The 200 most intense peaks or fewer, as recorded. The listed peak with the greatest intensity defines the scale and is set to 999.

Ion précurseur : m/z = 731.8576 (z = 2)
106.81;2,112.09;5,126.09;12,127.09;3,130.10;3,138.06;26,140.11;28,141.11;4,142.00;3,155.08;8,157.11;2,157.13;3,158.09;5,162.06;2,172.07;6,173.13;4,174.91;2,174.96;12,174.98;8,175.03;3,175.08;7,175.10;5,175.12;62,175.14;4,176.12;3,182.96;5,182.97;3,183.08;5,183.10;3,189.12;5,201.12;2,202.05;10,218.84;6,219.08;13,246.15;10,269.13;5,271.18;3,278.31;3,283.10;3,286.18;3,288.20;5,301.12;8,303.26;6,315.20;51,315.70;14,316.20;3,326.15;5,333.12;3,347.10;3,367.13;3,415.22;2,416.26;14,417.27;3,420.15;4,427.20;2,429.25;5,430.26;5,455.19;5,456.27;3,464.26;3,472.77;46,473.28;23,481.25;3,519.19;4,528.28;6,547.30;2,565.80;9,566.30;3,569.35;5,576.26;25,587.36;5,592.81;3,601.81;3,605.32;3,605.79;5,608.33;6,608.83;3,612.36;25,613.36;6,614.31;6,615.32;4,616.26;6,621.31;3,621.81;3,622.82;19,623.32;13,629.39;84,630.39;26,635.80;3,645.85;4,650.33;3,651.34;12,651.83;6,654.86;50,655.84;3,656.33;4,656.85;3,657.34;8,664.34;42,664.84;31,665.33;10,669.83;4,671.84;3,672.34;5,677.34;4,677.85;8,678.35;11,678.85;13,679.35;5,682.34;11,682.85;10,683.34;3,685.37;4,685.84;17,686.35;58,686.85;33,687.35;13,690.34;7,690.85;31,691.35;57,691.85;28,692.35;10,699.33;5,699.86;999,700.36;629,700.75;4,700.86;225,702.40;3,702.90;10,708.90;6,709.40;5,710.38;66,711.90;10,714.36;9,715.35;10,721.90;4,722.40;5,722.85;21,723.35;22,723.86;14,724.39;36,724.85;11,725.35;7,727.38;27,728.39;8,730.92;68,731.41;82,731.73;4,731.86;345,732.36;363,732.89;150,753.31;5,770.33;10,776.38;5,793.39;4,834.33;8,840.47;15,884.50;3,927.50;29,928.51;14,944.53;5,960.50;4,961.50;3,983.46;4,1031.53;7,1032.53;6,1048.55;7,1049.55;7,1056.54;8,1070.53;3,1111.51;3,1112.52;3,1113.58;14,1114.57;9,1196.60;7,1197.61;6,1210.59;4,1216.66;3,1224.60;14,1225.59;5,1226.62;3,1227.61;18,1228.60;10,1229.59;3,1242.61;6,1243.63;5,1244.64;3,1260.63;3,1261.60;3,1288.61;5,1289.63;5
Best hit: AM(ox)NGESLDGRQIR, probability 90%
Formula: C57H99N21O22S
Calculated monoisotopic mass: 1461.6994 Da
Error: +0.8 ppm
Bonds covered: 8 of 12
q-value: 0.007
Source protein: RNA-binding protein 3 (RBM3, P98179)
Protein positions: 66-78
Measured neutral mass: 1461.701 Da
Stretches of unproven order: A1-M2, G4-E5, L7-D8, G9-R10
Assigned peaks:
m/z 175.12: y1
m/z 288.20: y2
m/z 416.26: y3
m/z 629.39: y5
m/z 429.25: y7^2
m/z 944.53: y8
m/z 472.77: y8^2
m/z 565.80: y10^2
m/z 622.82: y11^2
m/z 219.08: b2
m/z 333.12: b3
m/z 519.19: b5
m/z 834.33: b8
m/z 1288.61: b12
m/z 157.11: y1-H2O
m/z 158.09: y1-NH3
m/z 271.18: y2-NH3
m/z 612.36: y5-NH3
m/z 727.38: y6-NH3
m/z 840.47: y7-NH3
m/z 927.50: y8-NH3
m/z 464.26: y8-NH3^2
m/z 1056.54: y9-NH3
m/z 528.28: y9-H2O^2
m/z 1226.62: y11-H2O
m/z 1227.61: y11-NH3
m/z 614.31: y11-NH3^2
m/z 155.08: b2-CH4SO
m/z 269.13: b3-CH4SO
m/z 326.15: b4-CH4SO
m/z 455.19: b5-CH4SO
m/z 770.33: b8-CH4SO
m/z 983.46: b10-CH4SO
m/z 1111.51: b11-CH4SO
m/z 1224.60: b12-CH4SO
m/z 699.86: parent-CH4SO^2
m/z 722.85: parent-H2O^2
m/z 731.86: parent^2
m/z 283.10: int(NGE-H2O)
m/z 301.12: int(NGE)
m/z 112.09: imm. R-NH3
m/z 176.12: y1 iso1
m/z 417.27: y3 iso1
m/z 613.36: y5-NH3 iso1
m/z 623.32: y11^2 iso1
m/z 630.39: y5 iso1
m/z 700.36: parent-CH4SO^2 iso1
m/z 700.86: parent-CH4SO^2 iso2
m/z 723.35: parent-H2O^2 iso1
m/z 723.86: parent-H2O^2 iso2
m/z 728.39: y6-NH3 iso1
m/z 732.36: parent^2 iso1
m/z 928.51: y8-NH3 iso1
m/z 1112.52: b11-CH4SO iso1

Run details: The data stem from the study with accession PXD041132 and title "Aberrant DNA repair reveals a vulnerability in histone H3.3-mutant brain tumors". Sample organism: Homo sapiens. Cleaved with trypsin. MS/MS on Q Exactive HF, fragmentation by HCD.